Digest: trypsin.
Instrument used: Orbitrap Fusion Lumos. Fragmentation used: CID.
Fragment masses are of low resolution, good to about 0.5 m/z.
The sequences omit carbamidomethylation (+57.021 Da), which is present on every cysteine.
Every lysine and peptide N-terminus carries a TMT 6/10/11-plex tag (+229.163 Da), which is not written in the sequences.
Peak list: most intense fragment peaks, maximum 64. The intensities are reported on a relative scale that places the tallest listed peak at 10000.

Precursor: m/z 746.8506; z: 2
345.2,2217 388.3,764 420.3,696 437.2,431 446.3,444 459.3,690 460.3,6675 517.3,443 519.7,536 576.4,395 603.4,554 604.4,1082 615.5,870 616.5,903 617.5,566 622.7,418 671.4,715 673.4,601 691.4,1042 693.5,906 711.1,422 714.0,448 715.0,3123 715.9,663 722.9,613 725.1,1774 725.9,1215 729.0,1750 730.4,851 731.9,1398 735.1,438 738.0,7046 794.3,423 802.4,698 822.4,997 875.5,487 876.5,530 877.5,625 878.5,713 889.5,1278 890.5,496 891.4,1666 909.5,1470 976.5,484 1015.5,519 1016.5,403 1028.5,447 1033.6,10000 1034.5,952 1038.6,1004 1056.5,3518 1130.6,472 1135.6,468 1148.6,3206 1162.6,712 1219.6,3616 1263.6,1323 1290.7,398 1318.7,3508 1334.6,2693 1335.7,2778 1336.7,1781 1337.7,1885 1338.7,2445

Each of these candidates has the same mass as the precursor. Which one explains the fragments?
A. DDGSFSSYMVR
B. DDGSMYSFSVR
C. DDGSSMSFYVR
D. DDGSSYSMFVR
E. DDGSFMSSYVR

Answer: C

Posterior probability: 0.99
Fragment assignments:
b1: 345.2
y3-NH3: 420.3
b2: 460.3
b3: 517.3
a4: 576.4
b4: 604.4
y5: 671.4
b5-H2O: 673.4
b5: 691.4
p-H2O^2+: 738.0
y6: 802.4
b6: 822.4
y7: 889.5
y7 isotope: 890.5
b7-H2O: 891.4
b7: 909.5
y8: 976.5
y9-H2O: 1015.5
y9: 1033.6
y9 isotope: 1034.5
b8-H2O: 1038.6
b8: 1056.5
y10-H2O: 1130.6
y10: 1148.6
b9: 1219.6
a10: 1290.7
b10: 1318.7